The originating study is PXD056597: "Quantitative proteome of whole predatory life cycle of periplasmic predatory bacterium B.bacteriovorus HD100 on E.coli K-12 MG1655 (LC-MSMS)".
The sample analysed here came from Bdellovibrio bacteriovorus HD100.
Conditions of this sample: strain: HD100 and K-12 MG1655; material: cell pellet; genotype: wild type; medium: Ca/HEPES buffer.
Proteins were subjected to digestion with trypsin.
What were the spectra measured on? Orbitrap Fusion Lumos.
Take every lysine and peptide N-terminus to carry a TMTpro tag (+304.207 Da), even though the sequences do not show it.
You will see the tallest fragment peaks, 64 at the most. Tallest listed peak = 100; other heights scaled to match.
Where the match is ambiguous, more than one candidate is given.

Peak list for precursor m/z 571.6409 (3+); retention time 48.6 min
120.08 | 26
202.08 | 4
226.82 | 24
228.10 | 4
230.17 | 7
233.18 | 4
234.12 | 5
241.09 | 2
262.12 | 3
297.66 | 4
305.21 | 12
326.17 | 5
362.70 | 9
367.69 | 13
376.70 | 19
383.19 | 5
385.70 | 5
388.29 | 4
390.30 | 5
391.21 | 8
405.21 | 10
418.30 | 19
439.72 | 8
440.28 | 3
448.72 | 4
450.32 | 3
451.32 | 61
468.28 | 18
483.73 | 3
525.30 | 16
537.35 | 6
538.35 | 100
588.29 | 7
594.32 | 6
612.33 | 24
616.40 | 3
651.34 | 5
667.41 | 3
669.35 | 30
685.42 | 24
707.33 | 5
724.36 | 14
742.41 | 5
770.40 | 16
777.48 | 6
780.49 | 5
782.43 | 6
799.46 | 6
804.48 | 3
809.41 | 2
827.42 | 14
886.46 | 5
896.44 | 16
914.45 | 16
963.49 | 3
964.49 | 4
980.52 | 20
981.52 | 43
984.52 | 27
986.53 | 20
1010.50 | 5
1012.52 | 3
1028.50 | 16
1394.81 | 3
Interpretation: YGSGTGSNFSK, 99%
Mods: only the fixed ones | Formula: C63[13C]14H119N15[15N]4O24 | Theoretical neutral mass: 1711.9026 Da | Precursor mass error: -1.0 ppm | Explained intensity: 57% | Protein match: Vitamin B12-dependent ribonucleotide reductase (nrdJ, Q6MNP6) | Position in protein: 197-207 | Protein's organism: Bdellovibrio bacteriovorus | Observed mass: 1711.901 Da | Order not fixed by the main ion series: none
Peaks accounted for:
immonium F	120.08
internal SN	202.08
internal NF-CO	234.12
internal NF	262.12
intact tag	305.21
a1	440.28
y1	451.32
b1	468.28
b2	525.30
y2	538.35
b3-H2O	594.32
b3	612.33
b4-H2O	651.34
y3-H2O	667.41
b4	669.35
y3	685.42
a5	742.41
b5	770.40
y4-NH3	782.43
y4	799.46
b6-H2O	809.41
b6	827.42
a7	886.46
b7-H2O	896.44
b7	914.45
b8	1028.50